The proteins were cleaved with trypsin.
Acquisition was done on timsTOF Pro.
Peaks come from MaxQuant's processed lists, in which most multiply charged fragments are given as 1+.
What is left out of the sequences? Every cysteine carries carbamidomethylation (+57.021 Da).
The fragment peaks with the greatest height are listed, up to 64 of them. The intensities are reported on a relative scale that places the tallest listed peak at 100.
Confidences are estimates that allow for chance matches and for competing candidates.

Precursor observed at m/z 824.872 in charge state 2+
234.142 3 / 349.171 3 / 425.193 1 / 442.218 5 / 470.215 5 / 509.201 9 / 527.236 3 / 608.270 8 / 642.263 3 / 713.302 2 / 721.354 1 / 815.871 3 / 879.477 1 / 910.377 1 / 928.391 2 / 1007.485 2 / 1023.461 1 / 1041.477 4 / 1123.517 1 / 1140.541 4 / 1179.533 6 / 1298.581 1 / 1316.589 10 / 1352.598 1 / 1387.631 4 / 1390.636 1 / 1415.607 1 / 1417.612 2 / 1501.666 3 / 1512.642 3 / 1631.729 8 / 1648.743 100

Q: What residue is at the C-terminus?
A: Lysine, written K.

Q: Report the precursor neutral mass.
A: That works out to 1647.729 Da: (m/z − 1.00728) × 2.

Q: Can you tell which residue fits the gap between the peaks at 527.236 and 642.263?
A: A residue mass of 115.027, that of aspartate (D), matches the observed gap of 115.027.

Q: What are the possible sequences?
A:
- FNAHGDANTIVCN(deam)SK (confidence 99%)

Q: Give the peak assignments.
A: y2 at 234.14, y3 at 349.17, a4 at 442.22, b4 at 470.22, y4 at 509.20, b5 at 527.24, y5 at 608.27, b6 at 642.26, b7 at 713.30, y6 at 721.35, p-H2O^2 at 815.87, b9-H2O at 910.38, b9 at 928.39, y9 at 1007.49, b10-H2O at 1023.46, b10 at 1041.48, b11-NH3 at 1123.52, b11 at 1140.54, y11 at 1179.53, y12-H2O at 1298.58, y12 at 1316.59, y13 at 1387.63, b13 at 1415.61, y14 at 1501.67, p at 1648.74

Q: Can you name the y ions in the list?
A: y2, y3, y4, y5, y6, y9, y11, y12, y13 and y14.